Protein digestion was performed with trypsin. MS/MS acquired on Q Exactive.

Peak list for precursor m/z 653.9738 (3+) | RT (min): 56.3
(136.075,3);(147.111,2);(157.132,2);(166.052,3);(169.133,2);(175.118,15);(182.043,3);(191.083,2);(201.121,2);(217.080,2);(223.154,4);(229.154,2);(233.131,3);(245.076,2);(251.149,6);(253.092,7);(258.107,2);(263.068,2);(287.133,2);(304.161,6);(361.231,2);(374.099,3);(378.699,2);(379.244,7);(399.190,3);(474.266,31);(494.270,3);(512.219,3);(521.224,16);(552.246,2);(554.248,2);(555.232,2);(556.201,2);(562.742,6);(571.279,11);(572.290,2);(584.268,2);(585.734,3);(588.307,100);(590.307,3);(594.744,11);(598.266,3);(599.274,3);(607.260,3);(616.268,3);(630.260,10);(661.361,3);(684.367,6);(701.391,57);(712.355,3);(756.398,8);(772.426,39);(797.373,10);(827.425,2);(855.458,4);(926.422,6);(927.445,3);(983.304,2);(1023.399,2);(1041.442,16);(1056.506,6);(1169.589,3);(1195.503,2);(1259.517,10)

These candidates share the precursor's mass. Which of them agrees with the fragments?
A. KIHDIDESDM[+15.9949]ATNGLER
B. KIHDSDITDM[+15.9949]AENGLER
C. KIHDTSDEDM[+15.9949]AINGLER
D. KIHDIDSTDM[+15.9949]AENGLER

C.

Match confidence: 99%
Peaks accounted for: y(1) at 175.118; y(2) at 304.161; y(4) at 474.266; y(5) at 588.307; y(6) at 701.391; y(7) at 772.426; b(3) at 379.244; b(4) at 494.270; b(7) at 797.373; b(7)^2 at 399.190; b(8) at 926.422; b(9) at 1041.442; b(9)^2 at 521.224; b(10)^2 at 594.744; b(11) at 1259.517; b(11)^2 at 630.260; y(2)-NH3 at 287.133; y(5)-NH3 at 571.279; y(6)-NH3 at 684.367; y(8)-CH4SO at 855.458; b(3)-H2O at 361.231; b(9)-H2O^2 at 512.219; b(10)-H2O^2 at 585.734; int DT at 217.080; int IH-CO at 223.154; int DE at 245.076; int IH at 251.149; int HD at 253.092; int DM[+15.9949] at 263.068